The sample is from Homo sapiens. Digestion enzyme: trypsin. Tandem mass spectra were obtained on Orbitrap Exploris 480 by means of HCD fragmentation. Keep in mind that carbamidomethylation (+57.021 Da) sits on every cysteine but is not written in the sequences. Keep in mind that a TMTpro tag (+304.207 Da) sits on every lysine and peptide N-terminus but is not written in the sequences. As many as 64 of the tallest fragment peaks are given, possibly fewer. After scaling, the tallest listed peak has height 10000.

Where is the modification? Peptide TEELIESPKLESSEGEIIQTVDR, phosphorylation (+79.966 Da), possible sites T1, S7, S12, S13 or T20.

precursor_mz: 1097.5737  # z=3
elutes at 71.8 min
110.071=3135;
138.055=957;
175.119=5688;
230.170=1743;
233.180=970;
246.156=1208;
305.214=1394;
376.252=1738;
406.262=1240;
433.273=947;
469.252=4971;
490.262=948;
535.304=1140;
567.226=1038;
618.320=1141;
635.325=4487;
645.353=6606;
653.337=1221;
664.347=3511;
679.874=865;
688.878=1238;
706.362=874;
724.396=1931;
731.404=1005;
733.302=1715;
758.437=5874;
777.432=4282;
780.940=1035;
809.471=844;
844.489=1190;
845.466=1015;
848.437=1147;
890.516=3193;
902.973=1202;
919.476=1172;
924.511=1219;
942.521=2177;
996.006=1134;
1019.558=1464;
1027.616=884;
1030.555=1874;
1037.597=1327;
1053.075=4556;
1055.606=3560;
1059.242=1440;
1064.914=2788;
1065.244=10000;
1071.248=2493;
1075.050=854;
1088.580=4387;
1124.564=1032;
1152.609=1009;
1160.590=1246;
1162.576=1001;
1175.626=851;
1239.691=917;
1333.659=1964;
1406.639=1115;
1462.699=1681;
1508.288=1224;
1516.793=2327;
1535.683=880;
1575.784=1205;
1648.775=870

Placement on S7 fits y16++ at 1053.075, y12 at 1333.659 and y13 at 1462.699; placement on S12 does not. b3 at 664.347, b4 at 777.432 and b5 at 890.516: consistent with S7, not with T1. y16++ at 1053.075, y12 at 1333.659 and y13 at 1462.699 will fit S7 but will not fit S13. Answer: S7 (TEELIES(ph)PKLESSEGEIIQTVDR).

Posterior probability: 99%
Explained peaks: 175.119 -> y1, 490.262 -> y4, 618.320 -> y5, 731.404 -> y6, 844.489 -> y7, 1030.555 -> y9, 1333.659 -> y12, 1462.699 -> y13, 1575.784 -> y14, 1053.075 -> y16++, 919.476 -> y21+++, 406.262 -> b1, 535.304 -> b2, 664.347 -> b3, 777.432 -> b4, 890.516 -> b5, 1019.558 -> b6, 1088.580 -> b7-H3PO4, 809.471 -> b9-H3PO4++, 1064.914 -> parent-H3PO4+++, 305.214 -> intact tag, 1065.244 -> parent-H3PO4+++ M+1